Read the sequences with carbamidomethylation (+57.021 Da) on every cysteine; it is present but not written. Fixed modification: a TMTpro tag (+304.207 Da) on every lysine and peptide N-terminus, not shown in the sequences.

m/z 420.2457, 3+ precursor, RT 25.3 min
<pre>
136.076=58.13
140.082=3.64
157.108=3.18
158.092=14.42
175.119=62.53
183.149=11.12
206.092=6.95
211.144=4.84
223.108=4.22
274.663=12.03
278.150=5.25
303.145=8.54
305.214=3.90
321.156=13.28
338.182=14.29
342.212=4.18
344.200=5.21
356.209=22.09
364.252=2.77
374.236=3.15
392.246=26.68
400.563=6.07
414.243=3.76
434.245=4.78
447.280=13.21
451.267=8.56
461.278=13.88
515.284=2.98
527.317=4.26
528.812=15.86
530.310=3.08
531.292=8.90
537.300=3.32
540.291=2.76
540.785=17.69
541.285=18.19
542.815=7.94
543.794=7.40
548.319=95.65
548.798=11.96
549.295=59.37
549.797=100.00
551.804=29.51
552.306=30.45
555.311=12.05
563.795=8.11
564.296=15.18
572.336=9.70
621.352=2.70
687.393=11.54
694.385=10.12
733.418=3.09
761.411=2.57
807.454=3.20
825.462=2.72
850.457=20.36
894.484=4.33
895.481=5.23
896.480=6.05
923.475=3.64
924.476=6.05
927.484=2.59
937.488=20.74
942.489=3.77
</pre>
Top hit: SYRPIYR (99%)
Modifications: only the fixed ones
Calculated monoisotopic mass: 1257.7154 Da
Intensity explained: 51%
From protein: Coatomer subunit alpha (Copa, Q8CIE6)
Species: Mus musculus
Observed mass: 1257.715 Da
Specificity: one end was not made by the enzyme
Assignments: [(175.119, "y_1"), (338.182, "y_2"), (451.267, "y_3"), (548.319, "y_4"), (274.663, "y_4^2+"), (434.245, "y_6^2+"), (392.246, "b_1"), (555.311, "b_2"), (356.209, "b_3^2+"), (461.278, "b_5^2+"), (542.815, "b_6^2+"), (157.108, "y_1-H2O"), (158.092, "y_1-NH3"), (321.156, "y_2-NH3"), (530.310, "y_4-H2O"), (531.292, "y_4-NH3"), (687.393, "y_5-NH3"), (344.200, "y_5-NH3^2+"), (850.457, "y_6-NH3"), (537.300, "b_2-H2O"), (694.385, "b_3-NH3"), (364.252, "a_1"), (527.317, "a_2"), (414.243, "precursor-H2O^3+"), (183.149, "internal PI-CO"), (211.144, "internal PI"), (136.076, "imm. Y"), (305.214, "cleaved tag")]

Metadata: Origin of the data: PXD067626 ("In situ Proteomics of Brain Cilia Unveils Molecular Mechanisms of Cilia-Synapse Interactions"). The sample originates from Mus musculus. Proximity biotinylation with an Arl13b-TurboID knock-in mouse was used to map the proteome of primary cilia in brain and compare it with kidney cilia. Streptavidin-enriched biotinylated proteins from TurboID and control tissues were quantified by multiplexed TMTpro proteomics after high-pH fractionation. Recorded for this sample: extract: streptavidin-enriched biotinylated proteins; fraction: fraction 11. The protein sample was treated with trypsin for digestion. Ion dissociation was performed by HCD.